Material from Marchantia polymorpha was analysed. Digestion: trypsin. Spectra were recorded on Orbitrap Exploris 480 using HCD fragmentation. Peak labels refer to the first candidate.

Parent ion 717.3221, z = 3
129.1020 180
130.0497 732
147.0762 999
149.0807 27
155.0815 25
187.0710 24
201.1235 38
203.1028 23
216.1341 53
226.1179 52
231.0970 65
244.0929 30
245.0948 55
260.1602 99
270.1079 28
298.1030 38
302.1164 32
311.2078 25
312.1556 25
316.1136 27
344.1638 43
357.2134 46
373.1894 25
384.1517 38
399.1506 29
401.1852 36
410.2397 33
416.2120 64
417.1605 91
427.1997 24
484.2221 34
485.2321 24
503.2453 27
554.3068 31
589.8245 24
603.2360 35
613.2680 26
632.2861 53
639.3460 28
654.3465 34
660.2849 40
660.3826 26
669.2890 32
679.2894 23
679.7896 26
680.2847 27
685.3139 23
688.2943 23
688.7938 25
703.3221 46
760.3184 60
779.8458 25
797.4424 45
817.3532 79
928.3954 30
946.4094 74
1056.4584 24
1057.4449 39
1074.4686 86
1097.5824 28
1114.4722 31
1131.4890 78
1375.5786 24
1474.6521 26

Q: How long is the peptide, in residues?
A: 20 amino acid residues.

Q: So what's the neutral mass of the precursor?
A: The calculation (m/z − 1.00728) × 3 returns 2148.944 Da.

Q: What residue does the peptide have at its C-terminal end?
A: The residue is glutamine (Q).

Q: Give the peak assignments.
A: 147.0762 y1, 130.0497 y1-NH3, 260.1602 y2, 417.1605 int. AESE, 1074.4686 b10, 1131.4890 b11, 946.4094 b9, 231.0970 int. TE, 416.2120 b4, 245.0948 int. PM(+15.99), 632.2861 b6, 216.1341 b2, 703.3221 b7, 344.1638 int. PM(+15.99)V, 1057.4449 b10-NH3, 201.1235 int. VT, 298.1030 int. EAD-H2O, 401.1852 int. GPM(+15.99)V, 302.1164 int. GPM(+15.99), 1114.4722 b11-NH3, 928.3954 b9-H2O, 244.0929 int. NE, 316.1136 int. EAD, 503.2453 b5, 1474.6521 b14, 679.7896 b13-H2O++ M+1, 155.0815 int. GP, 688.7938 b13++ M+1, 485.2321 b5-H2O, 1375.5786 b13, 1056.4584 b10-H2O, 187.0710 int. AD, 688.2943 b13++, 685.3139 b7-H2O, 679.2894 b13-H2O++, 203.1028 int. TE-CO

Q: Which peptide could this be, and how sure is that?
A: SKAESEANEQGPM(+15.99)VTEADIQ
ID confidence: 98%

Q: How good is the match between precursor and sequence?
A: A theoretical m/z of 717.3233 puts the error at -1.7 ppm.

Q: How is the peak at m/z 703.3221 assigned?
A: The peak at m/z 703.3221 is assigned to b7, which represents the first 7 residues (SKAESEA), charge 1+.